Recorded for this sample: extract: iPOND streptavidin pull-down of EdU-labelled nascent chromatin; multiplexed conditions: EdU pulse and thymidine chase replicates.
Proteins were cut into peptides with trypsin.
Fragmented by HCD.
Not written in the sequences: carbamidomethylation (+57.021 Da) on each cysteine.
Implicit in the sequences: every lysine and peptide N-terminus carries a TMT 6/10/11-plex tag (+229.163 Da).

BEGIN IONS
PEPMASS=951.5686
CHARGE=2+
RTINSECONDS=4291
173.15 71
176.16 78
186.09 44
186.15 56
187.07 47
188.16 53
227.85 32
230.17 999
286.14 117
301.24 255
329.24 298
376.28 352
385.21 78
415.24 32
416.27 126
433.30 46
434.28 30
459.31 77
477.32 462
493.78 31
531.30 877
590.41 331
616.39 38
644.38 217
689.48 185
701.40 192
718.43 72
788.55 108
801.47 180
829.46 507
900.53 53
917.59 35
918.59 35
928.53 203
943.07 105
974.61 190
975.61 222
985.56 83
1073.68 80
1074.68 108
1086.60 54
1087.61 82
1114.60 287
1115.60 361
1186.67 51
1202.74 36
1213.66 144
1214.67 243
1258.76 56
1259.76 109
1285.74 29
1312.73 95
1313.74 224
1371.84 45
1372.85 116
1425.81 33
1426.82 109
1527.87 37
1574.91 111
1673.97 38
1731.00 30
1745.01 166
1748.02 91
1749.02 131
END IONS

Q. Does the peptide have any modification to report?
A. Negative.

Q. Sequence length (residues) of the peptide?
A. Length: 14 residues.

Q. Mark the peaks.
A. 186.09 (internal GQ), 187.07 (internal GE), 230.17 (cleaved tag), 286.14 (internal DLG), 301.24 (a_1), 329.24 (b_1), 376.28 (y_1), 385.21 (internal VGEV), 416.27 (b_2), 459.31 (y_2-H2O), 477.32 (y_2), 531.30 (b_3), 590.41 (y_3), 616.39 (a_4), 644.38 (b_4), 689.48 (y_4), 701.40 (b_5), 788.55 (y_5), 801.47 (a_6), 829.46 (b_6), 900.53 (a_7), 917.59 (y_6), 918.59 (y_6 13C), 928.53 (b_7), 974.61 (y_7), 975.61 (y_7 13C), 985.56 (b_8), 1073.68 (y_8), 1086.60 (a_9), 1114.60 (b_9), 1115.60 (b_9 13C), 1213.66 (b_10), 1258.76 (y_10), 1312.73 (b_11), 1371.84 (y_11), 1425.81 (b_12)

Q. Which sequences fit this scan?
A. VSDLGQVGEVVITK, 99%

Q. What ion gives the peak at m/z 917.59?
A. It is y_6 at m/z 917.59: the last 6 residues (EVVITK), charge 1+.